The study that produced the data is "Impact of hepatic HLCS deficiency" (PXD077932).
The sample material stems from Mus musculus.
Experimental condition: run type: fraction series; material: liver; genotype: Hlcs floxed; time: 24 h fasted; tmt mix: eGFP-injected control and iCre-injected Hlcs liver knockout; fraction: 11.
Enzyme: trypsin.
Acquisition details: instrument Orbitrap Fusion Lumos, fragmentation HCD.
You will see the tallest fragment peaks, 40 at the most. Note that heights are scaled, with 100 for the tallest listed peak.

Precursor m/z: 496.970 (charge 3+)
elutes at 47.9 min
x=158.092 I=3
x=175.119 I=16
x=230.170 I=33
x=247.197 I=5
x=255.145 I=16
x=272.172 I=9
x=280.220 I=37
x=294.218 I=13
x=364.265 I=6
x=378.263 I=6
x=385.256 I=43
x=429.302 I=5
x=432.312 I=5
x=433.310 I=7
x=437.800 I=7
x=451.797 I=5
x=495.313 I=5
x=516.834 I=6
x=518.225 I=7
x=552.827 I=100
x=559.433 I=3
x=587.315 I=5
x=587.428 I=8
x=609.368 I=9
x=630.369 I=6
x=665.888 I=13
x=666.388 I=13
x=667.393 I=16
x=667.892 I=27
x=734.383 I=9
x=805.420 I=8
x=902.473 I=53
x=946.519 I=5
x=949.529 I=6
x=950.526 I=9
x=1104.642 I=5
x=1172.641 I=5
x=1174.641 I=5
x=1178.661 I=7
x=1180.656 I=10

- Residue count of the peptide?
  9 residues.

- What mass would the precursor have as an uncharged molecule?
  1487.888 Da, which is the difference m/z − 1.00728 multiplied by 3.

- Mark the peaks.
  158.092 y1-NH3; 175.119 y1; 230.170 whole tag; 255.145 y2-NH3; 272.172 y2; 294.218 b1++; 378.263 b3++; 385.256 y3; 451.797 b4++; 495.313 b5++; 518.225 int(PAFSD); 552.827 b6++; 559.433 a1; 587.315 y5; 587.428 b1; 609.368 b7++; 734.383 y6; 805.420 y7; 902.473 y8; 1104.642 b6

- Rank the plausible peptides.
  [TMT6plex]-K[TMT6plex]PAFSDLPR
Estimated confidence: 99%

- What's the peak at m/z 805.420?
  The peak at m/z 805.420 comes from y7, that is, the last 7 residues (AFSDLPR), charge 1+.

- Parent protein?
  SH3 domain-binding protein 2 (Sh3bp2, Q06649), residues 214 to 222.

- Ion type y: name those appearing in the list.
  y1, y2, y3, y5, y6, y7 and y8.

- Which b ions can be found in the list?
  b1, b3, b4, b5, b6 and b7.